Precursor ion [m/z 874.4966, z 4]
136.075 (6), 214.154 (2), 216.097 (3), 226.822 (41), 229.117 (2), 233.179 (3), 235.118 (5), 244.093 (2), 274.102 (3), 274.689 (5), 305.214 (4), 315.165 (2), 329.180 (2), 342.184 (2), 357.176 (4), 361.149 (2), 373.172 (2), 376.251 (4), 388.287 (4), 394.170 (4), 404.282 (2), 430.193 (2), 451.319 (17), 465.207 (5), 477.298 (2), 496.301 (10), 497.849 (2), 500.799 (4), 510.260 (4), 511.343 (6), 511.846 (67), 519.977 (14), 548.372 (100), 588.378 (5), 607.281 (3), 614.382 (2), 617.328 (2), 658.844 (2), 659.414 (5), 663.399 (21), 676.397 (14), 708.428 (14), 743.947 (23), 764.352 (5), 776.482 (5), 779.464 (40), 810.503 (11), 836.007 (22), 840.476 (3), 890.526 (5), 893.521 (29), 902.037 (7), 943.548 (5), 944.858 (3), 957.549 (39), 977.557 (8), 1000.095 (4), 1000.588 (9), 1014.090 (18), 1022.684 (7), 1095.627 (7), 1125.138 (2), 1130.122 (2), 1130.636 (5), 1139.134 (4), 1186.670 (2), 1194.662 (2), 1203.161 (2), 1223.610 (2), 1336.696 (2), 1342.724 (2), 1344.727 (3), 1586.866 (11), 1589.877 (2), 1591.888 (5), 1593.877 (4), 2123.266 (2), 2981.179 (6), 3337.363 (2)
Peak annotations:
y1 +K(+304.21) 451.319
y2 +P 548.372
y2++ 274.689
y3 +D 663.399
y4 +L 776.482
y5 +N 890.526
y6 +S 977.557
b1 +(+304.21)-A 376.251
b2 +T 477.298
b4 +LK(+304.21) 1022.684
b4++ 511.846
b8++ 708.428
b9++ +A 743.947
b10++ +A 779.464
b11++ +L 836.007
b12++ +D 893.521
b13++ +Q 957.549
b14++ +L 1014.090
b15++ +Y 1095.627
b16++ +S 1139.134
b17++ +Q 1203.161
b16-NH3++ 1130.636
b17-NH3++ 1194.662
internal-SQ 216.097
internal-LD 229.117
internal-DQ 244.093
internal-LSN 315.165
internal-SQL 329.180
internal-LDQ 357.176
internal-PE(-18.01)GQ 394.170
internal-SNLD 430.193
internal-PE(-18.01)GQA 465.207
immonium Y 136.075
intact tag 305.214
Proposed sequence: (+304.21)-ATLK(+304.21)PE(-18.01)GQAALDQLYSQLSNLDPK(+304.21)
Confidence: very likely
Molecular formula: C138[13C]21H259N33[15N]6O47; Monoisotopic mass: 3493.9602 Da; Mass error: -0.8 ppm; Intensity explained: 68%; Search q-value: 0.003; Measured neutral mass: 3493.957 Da; Order taken from the database: L3-K4, P5-Q8

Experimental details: Digestion of the proteins employed trypsin. For these measurements the instrument was Orbitrap Fusion Lumos.